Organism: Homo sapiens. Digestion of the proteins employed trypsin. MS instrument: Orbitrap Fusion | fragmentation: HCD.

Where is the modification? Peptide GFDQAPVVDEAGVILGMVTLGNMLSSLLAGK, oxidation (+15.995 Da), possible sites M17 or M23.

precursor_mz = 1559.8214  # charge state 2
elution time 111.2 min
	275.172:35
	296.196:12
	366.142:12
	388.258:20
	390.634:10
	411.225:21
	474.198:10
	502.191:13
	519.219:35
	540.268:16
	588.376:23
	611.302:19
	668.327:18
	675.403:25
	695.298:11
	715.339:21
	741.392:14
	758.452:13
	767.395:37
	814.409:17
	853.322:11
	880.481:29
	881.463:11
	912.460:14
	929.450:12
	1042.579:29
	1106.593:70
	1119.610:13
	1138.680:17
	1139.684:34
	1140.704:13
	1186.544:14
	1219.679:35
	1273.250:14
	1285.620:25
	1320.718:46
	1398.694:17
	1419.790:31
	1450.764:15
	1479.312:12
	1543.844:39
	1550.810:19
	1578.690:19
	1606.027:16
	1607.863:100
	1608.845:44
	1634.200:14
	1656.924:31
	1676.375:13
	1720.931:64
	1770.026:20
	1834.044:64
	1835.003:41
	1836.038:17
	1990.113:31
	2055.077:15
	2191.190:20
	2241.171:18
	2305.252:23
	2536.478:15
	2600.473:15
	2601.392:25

On the basis of y11 at 1106.593, y12 at 1219.679 and y13 at 1320.718, the site that fits is M23, not M17. The modification is located at M23, i.e. GFDQAPVVDEAGVILGMVTLGNM[+15.9949]LSSLLAGK.

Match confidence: 0.99
Labelled peaks:
- y3, 275.172
- internal PVV, 296.196
- y4, 388.258
- internal PVVD, 411.225
- b5-NH3, 502.191
- b5, 519.219
- internal PVVDE, 540.268
- y6, 588.376
- internal PVVDEA, 611.302
- y7, 675.403
- b7, 715.339
- y15-NH3++, 767.395
- b8, 814.409
- b9, 929.450
- y11, 1106.593
- b12, 1186.544
- y12, 1219.679
- b13, 1285.620
- y13, 1320.718
- b14, 1398.694
- y14, 1419.790
- y15, 1550.810
- y16, 1607.863
- y17, 1720.931
- y18-CH4SO, 1770.026
- y18, 1834.044
- y20, 1990.113
- y23, 2305.252